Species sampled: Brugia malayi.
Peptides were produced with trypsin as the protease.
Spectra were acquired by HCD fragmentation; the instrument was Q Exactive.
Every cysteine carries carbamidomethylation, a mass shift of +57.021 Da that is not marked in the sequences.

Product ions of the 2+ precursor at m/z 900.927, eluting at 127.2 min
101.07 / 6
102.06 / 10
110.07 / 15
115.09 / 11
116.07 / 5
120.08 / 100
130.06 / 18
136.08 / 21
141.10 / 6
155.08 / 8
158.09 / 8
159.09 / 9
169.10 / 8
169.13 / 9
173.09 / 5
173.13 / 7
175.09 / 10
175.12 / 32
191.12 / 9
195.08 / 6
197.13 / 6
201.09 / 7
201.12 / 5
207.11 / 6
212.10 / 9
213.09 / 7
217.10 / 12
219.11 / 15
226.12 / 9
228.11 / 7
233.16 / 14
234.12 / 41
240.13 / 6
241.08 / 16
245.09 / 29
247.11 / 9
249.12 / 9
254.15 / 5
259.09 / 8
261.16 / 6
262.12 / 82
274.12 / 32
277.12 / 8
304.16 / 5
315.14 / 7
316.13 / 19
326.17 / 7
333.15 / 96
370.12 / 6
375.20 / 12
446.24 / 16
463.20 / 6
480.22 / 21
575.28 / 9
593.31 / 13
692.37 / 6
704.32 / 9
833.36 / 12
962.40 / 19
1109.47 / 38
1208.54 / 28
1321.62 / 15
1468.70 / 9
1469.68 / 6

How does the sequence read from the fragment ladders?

From precursor m/z 900.927 and charge 2+, the neutral mass comes to 1799.839 Da.

y ladder, read from the C-terminal end, beginning with water plus a proton (19.018):
y1 175.12: +156.10 = R
y2 304.16: +129.04 = E
y3 375.20: +71.04 = A
y4 446.24: +71.04 = A
y5 575.28: +129.04 = E
y6 704.32: +129.04 = E
y7 833.36: +129.04 = E
y8 962.40: +129.04 = E
y9 1109.47: +147.07 = F
y10 1208.54: +99.07 = V
y11 1321.62: +113.08 = L/I
y12 1468.70: +147.08 = F
Delta mass, final y ion to intact peptide (MH+): 332.15 = unidentified residues

b fragments, read from the N-terminus, starting with one proton (1.007):
b2 262.12: +261.11 = a gap consistent with F + N
b3 333.15: +71.03 = A
b4 480.22: +147.07 = F
b5 593.31: +113.09 = L/I
b6 692.37: +99.06 = V

Result: [gap 261.11]AFLVFEEEEAAER, incomplete where a mass is shown. Mass does not tell L from I, so L stands for either.

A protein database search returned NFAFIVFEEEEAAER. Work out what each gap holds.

Gap 261.11 -> NF (261.111)
Its calculated mass is 1799.837 Da, and the precursor gives 1799.839.

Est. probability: 0.99
Labelled peaks:
102.06  immonium E
120.08  immonium F
158.09  y1-NH3
173.09  internal-EA-CO
175.12  y1
191.12  internal-FA-CO
201.09  internal-EA
219.11  internal-FA
233.16  internal-FI-CO
234.12  a2
241.08  internal-EE-H2O
245.09  b2-NH3
249.12  internal-FE-CO
259.09  internal-EE
261.16  internal-FI
262.12  b2
277.12  internal-FE
304.16  y2
315.14  b3-H2O
316.13  b3-NH3
333.15  b3
375.20  y3
446.24  y4
463.20  b4-NH3
480.22  b4
575.28  y5
593.31  b5
692.37  b6
704.32  y6
833.36  y7
962.40  y8
1109.47  y9
1208.54  y10
1321.62  y11
1468.70  y12